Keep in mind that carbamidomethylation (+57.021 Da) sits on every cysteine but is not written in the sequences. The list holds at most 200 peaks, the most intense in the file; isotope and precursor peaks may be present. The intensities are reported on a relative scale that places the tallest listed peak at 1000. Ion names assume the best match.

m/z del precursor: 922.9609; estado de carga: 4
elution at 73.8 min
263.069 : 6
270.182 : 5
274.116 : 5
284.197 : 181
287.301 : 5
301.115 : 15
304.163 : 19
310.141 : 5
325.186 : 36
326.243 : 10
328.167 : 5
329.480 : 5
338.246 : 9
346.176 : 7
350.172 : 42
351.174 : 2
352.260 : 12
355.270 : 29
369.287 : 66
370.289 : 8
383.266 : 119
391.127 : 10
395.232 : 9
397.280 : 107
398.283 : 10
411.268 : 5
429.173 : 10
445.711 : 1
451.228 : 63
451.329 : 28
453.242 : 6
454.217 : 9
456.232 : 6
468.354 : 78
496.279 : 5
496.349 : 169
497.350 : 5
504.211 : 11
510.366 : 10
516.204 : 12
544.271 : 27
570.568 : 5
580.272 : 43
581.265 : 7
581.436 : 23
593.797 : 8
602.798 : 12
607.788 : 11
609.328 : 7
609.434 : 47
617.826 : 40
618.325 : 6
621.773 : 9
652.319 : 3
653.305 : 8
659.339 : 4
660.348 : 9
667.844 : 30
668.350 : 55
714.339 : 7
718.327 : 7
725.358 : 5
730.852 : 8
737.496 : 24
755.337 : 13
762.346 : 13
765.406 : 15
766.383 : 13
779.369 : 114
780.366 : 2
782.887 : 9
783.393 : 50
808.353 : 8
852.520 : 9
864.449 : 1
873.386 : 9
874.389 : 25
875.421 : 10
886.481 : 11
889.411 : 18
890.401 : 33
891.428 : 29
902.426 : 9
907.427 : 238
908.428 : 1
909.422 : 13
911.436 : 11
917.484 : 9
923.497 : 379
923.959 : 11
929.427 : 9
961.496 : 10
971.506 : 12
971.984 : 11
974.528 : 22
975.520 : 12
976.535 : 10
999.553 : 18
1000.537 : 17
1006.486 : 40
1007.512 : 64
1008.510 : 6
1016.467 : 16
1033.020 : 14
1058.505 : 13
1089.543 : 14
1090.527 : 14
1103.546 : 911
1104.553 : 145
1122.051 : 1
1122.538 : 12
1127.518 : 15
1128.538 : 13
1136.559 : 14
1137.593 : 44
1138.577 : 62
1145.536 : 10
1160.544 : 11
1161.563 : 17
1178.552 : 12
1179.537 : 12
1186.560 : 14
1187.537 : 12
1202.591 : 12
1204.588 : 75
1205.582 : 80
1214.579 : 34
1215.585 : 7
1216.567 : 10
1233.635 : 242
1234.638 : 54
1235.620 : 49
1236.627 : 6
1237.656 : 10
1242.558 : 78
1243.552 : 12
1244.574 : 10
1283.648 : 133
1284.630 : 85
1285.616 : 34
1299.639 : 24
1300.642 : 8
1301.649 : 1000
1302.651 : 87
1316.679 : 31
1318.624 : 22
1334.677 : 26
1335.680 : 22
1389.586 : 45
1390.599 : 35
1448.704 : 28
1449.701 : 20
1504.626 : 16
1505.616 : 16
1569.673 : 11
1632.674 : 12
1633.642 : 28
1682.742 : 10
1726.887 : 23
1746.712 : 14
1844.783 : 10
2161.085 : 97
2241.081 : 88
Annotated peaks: 304.163 y2 +ER, 451.228 y3 +F, 580.272 y4 +E, 779.369 y6 +QA, 907.427 y7 +Q, 454.217 y7 2+, 1006.486 y8 +V, 1103.546 y9 +P, 1204.588 y10 +T, 602.798 y10 2+, 1301.649 y11 +P, 1448.704 y12 +F, 284.197 b3 +LGL, 397.280 b4 +L, 496.349 b5 +V, 609.434 b6 +I, 737.496 b7 +Q, 852.520 b8 +D, 999.553 b9 +M(+15.99), 2241.081 b21, 762.346 y6-NH3, 889.411 y7-H2O, 890.401 y7-NH3, 593.797 y10-H2O 2+, 1283.648 y11-H2O, 1284.630 y11-NH3, 1244.574 y22-H2O 2+, 369.287 a4, 468.354 a5, 581.436 a6, 263.069 internal DM(+15.99), 301.115 internal AND, 325.186 internal PVQ, 326.243 internal LLV, 328.167 internal FPT-H2O, 346.176 internal FPT, 383.266 internal GLLV, 391.127 internal QDM(+15.99), 395.232 internal PTPV, 429.173 internal QAND, 453.242 internal PVQQ, 504.211 internal IQDM(+15.99), 370.289 a4 13C, 398.283 b4 13C, 497.350 b5 13C, 780.366 y6 13C, 908.428 y7 13C, 1104.553 y9 13C, 1205.582 y10 13C, 1302.651 y11 13C, 1449.701 y12 13C
Leading candidate: LGLLVIQDM(+15.99)PSM(+15.99)RPAASQANDFPTPVQQAEFER - 99%
Monoisotopic mass: 3687.8025 Da
Explained intensity: 63%
Backbone bonds with an ion: 17 of 32
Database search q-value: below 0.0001
Source protein: Glycoside hydrolase family 2 protein (SMACR_00262, A0A8S9A1G0)
Neutral mass: 3687.814 Da
Stretches of unproven order: L1-L3, P10-D21, Q28-A29, E32-R33

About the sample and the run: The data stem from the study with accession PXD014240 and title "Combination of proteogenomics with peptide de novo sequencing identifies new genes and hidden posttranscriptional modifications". The sample was taken from Sordaria macrospora. The sample: strain: R19027 (wild type); genotype: wild type; genome: PRJNA391581; material: mycelium; time: 7 days; medium: BMM liquid medium; method: trypsin digestion, pH 8. Proteins were digested with trypsin.